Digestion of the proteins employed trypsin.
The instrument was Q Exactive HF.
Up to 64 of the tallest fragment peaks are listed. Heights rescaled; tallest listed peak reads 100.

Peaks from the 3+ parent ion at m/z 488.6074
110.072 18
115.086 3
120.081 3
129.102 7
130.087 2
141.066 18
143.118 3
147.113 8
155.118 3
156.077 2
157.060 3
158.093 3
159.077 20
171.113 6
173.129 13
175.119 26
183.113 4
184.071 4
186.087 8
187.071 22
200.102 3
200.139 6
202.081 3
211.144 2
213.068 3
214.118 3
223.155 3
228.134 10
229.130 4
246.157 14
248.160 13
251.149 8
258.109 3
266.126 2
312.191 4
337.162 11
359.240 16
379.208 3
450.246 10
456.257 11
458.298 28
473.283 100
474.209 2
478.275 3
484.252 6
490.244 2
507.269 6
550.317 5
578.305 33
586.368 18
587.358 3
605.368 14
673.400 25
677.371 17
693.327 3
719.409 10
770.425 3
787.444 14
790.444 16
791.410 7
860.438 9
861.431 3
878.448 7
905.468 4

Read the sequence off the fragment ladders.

With a charge of 3+, the precursor at m/z 488.6074 amounts to 1462.800 Da as a neutral molecule.

In the y series, reading runs from the C-terminus and begins at water plus a proton (19.018):
y1 175.119: +156.101 = R
y2 246.157: +71.038 = A
y3 359.240: +113.083 = L/I
y4 473.283: +114.043 = N
y5 586.368: +113.085 = L/I
y6 673.400: +87.032 = S
y7 787.444: +114.044 = N
From the final y ion to the full peptide (MH+): 676.36 = residues left unassigned

b-ion ladder, read starting at the N-terminus, from a single proton (1.007):
b2 200.102: +199.095 = a gap (could be A + Q, in either order)
b3 337.162: +137.060 = H
b4 450.246: +113.084 = L/I
b5 507.269: +57.023 = G
b6 578.305: +71.036 = A
b7 677.371: +99.066 = V
b8 791.410: +114.039 = N
b9 878.448: +87.038 = S

Putting the steps together: [gap 199.095]HLGAVNSLNLAR. This is not a full sequence. L = Leu or Ile.

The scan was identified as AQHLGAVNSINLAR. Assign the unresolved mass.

The gap of 199.095 is AQ, calculated 199.096.
Whole peptide: calculated 1462.800 Da, measured 1462.800.

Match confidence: confident
Ion assignments:
m/z 110.072: imm H
m/z 143.118: LG-CO internal
m/z 158.093: y1-NH3
m/z 171.113: LG internal
m/z 175.119: y1
m/z 184.071: NS-H2O internal
m/z 200.102: b2
m/z 200.139: IN-CO internal
m/z 202.081: NS internal
m/z 214.118: VN internal
m/z 223.155: HL-CO internal
m/z 228.134: IN internal
m/z 229.130: y2-NH3
m/z 246.157: y2
m/z 251.149: HL internal
m/z 266.126: QH internal
m/z 337.162: b3
m/z 359.240: y3
m/z 379.208: QHL internal
m/z 450.246: b4
m/z 456.257: y4-NH3
m/z 473.283: y4
m/z 490.244: b5-NH3
m/z 507.269: b5
m/z 578.305: b6
m/z 586.368: y5
m/z 673.400: y6
m/z 677.371: b7
m/z 787.444: y7
m/z 791.410: b8
m/z 860.438: b9-H2O
m/z 878.448: b9
Further peaks fit a co-eluting peptide: ADANFPITK (2+, m/z 488.76): y1 147.113, b2 187.071, y2 248.160, b3 258.109, y4 458.298, y5 605.368, y6 719.409, y7 790.444, y8 905.468